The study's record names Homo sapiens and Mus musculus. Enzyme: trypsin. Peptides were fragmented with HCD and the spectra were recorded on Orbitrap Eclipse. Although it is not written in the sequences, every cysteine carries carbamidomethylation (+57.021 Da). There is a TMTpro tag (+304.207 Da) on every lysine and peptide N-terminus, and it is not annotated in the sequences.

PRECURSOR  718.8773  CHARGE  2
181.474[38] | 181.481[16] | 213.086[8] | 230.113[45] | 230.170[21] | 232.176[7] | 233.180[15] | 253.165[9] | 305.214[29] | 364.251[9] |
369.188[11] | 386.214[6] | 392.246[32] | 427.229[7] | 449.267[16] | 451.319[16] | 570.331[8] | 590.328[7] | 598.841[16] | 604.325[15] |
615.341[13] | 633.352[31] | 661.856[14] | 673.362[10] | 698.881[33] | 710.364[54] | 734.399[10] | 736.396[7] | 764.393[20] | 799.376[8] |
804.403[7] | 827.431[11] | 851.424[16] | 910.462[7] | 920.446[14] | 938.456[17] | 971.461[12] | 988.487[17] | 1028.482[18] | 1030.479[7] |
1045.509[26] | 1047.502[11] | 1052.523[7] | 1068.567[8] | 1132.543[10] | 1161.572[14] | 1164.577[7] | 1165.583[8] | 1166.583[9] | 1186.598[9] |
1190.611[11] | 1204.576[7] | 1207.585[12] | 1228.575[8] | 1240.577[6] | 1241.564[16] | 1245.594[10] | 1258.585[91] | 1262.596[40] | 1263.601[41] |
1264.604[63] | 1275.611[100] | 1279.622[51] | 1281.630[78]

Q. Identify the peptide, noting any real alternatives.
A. SGPSMSSLRPN
Confidence: very high, 99%
Other candidates: none close

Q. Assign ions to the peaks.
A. y2-NH3 (213.086), y2 (230.113), tag ion (305.214), a1 (364.251), y3-NH3 (369.188), y3 (386.214), b1 (392.246), b2 (449.267), b9(2+) (604.325), b4-H2O (615.341), b4 (633.352), y6 (673.362), prec-NH3(2+) (710.364), a5 (736.396), b5 (764.393), y7 (804.403), b6 (851.424), a7 (910.462), b7-H2O (920.446), b7 (938.456), y9-NH3 (971.461), y9 (988.487), y10-NH3 (1028.482), y10 (1045.509), b9-NH3 (1190.611)

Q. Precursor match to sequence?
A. A theoretical m/z of 718.8780 puts the error at -0.9 ppm.